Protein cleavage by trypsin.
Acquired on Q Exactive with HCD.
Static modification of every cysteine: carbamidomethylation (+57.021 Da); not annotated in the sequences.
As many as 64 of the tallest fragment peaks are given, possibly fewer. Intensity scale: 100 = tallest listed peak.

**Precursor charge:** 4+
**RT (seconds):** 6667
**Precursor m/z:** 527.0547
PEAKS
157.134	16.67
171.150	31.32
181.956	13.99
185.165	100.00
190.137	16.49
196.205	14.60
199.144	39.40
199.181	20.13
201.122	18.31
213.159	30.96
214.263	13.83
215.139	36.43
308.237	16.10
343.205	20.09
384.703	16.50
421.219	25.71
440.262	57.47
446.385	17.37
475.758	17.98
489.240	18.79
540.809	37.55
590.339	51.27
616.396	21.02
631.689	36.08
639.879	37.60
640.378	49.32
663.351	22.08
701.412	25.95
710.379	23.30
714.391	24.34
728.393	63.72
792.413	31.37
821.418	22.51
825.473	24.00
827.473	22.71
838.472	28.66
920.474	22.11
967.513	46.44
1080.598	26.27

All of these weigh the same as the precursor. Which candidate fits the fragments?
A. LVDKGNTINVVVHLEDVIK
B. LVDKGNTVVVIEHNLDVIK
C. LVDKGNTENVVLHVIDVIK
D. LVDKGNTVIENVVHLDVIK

LVDKGNTVVVIEHNLDVIK (B). Matched ions (b and y): 4 for A, 12 for B, 5 for C and 6 for D.

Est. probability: 0.99
Assignments:
- y6+, 701.41
- y7+, 838.47
- y8+, 967.51
- y9+, 1080.60
- y9++, 540.81
- y10++, 590.34
- y11++, 639.88
- y15++, 825.47
- y17+++, 631.69
- b2+, 213.16
- b7+, 728.39
- b8+, 827.47
- y8-NH3++, 475.76
- b7-H2O+, 710.38
- a2+, 185.17
- internal-VV-CO, 171.15
- internal-VV, 199.14
- internal-TV, 201.12
- y11++ 13C, 640.38